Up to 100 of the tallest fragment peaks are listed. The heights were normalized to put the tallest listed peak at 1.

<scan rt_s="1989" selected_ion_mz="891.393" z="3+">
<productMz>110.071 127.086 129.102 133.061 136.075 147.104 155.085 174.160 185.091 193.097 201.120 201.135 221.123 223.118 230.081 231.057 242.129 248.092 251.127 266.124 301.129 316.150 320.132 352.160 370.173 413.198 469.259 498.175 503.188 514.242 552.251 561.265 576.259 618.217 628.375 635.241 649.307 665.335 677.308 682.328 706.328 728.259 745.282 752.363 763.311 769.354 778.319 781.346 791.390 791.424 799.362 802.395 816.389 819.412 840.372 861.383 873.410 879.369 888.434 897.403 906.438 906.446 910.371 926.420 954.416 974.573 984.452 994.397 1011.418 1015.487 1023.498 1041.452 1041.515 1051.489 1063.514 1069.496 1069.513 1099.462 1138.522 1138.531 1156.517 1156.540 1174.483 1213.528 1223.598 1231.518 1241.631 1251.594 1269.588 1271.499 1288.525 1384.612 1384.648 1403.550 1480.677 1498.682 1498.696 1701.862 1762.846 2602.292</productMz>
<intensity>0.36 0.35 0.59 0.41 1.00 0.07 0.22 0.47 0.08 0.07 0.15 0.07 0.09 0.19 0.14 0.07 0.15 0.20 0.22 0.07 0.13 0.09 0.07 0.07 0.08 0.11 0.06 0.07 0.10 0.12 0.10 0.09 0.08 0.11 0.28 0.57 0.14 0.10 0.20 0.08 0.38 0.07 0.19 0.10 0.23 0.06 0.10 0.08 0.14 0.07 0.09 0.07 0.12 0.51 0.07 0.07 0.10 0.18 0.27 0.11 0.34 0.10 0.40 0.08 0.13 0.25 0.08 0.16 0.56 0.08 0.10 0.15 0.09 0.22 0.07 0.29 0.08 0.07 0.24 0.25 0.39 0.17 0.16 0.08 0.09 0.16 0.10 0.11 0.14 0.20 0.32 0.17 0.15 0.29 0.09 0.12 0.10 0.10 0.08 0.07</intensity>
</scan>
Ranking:
- GPSQAQHISYSLDGGYTFQHYSDN [99%]
PTMs: none
Elemental formula: C117H162N32O41
Monoisotopic mass: 2671.1575 Da
Matched intensity: 47%
Bonds covered: 13 of 23
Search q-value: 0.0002
Observed mass: 2671.157 Da
Order not shown by the fragments: G1-Q4, A5-H7, F18-Q19, H20-D23
Peaks accounted for: 133.06 y1, 635.24 y5, 910.37 y7, 1011.42 y8, 1174.48 y9, 1288.53 y11, 1403.55 y12, 370.17 b4, 706.33 b7, 819.41 b8, 906.45 b9, 1069.51 b10, 1156.54 b11, 1384.65 b13, 1498.70 b15, 618.22 y5-NH3, 994.40 y8-NH3, 1271.50 y11-NH3, 352.16 b4-H2O, 888.43 b9-H2O, 1051.49 b10-H2O, 1138.53 b11-H2O, 1480.68 b15-H2O, 127.09 a2, 1041.52 a10, 185.09 internal-PS, 266.12 internal-QH, 301.13 internal-HY, 316.15 internal-SLD, 503.19 internal-HYSD, 514.24 internal-TFQH, 576.26 internal-FQHY, 649.31 internal-PSQAQH, 110.07 H immonium, 136.08 Y immonium

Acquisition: Proteins were cut into peptides with trypsin.